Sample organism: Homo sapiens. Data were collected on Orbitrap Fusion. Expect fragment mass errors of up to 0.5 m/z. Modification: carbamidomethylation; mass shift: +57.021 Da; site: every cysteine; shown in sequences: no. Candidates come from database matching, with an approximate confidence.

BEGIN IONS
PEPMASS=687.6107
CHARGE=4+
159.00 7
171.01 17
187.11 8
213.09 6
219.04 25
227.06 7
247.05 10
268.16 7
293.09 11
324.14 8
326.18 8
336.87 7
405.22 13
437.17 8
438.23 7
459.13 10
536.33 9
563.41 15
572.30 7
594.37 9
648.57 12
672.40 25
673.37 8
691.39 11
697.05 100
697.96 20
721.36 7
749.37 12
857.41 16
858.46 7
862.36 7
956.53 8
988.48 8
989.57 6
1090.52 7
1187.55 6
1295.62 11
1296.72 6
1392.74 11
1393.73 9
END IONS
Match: not identified
Precursor neutral mass: 2746.414 Da